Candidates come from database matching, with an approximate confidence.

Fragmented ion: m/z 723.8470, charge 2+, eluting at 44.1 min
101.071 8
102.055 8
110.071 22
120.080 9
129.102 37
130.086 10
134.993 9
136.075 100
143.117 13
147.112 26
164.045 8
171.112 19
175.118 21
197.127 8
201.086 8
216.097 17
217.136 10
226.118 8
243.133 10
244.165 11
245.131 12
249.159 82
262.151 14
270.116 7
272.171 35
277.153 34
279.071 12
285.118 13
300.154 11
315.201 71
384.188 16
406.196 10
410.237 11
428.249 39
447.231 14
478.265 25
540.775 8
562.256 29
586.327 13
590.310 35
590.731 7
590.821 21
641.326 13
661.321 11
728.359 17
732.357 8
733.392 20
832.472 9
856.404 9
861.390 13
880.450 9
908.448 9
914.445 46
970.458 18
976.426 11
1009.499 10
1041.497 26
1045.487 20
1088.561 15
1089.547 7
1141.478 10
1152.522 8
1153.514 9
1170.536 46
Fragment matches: y1 147.112, y3 315.201, y4 478.265, y5 641.326, y6 728.359, y8 970.458, y9 1041.497, y10 1170.536, b2 277.153, b3 406.196, y1-H2O 129.102, y1-NH3 130.086, y10-H2O 1152.522, y10-NH3 1153.514, a2 249.159, EA internal 201.086, QS internal 216.097, LE internal 243.133, immonium Q 101.071, immonium E 102.055, immonium Y 136.075
Sequence: YLEANQSYYPAK
Posterior probability: 99%
Modifications: none; Calculated mass: 1445.6827 Da; Matched intensity: 48%; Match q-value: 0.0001; Protein's organism: Vibrio cholerae

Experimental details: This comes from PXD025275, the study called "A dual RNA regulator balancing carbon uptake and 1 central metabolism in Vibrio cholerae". This one is from Vibrio cholerae O1 biovar El Tor str. N16961. Cleavage enzyme: trypsin. The measurements used Q Exactive Plus as the mass spectrometer and HCD for fragmentation.